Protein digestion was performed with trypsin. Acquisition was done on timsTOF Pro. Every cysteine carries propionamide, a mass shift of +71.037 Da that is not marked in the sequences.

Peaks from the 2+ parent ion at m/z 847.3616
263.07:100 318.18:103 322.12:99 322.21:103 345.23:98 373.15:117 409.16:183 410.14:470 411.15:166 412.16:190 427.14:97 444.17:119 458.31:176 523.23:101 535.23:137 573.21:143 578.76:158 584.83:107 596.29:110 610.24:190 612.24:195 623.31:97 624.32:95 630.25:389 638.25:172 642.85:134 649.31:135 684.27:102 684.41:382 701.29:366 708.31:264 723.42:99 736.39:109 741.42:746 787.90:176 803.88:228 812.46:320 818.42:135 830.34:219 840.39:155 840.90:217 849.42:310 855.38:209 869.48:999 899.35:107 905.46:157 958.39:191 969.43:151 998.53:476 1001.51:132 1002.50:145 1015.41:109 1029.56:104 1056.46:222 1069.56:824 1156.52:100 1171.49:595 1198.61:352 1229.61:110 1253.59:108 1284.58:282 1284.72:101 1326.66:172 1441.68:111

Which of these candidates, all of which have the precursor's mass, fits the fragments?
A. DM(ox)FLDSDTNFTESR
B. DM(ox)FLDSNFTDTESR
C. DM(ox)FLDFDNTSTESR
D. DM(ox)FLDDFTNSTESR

The answer is B. Match counts for b and y ions: 8 for A, 10 for B, 7 for C and 7 for D.

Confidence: 99%
Marked peaks: 708.31: y(6); 855.38: y(7) +F; 969.43: y(8) +N; 1056.46: y(9) +S; 1171.49: y(10) +D; 1284.58: y(11) +L; 263.07: b(2) +DM(ox); 410.14: b(3) +F; 523.23: b(4) +L; 638.25: b(5) +D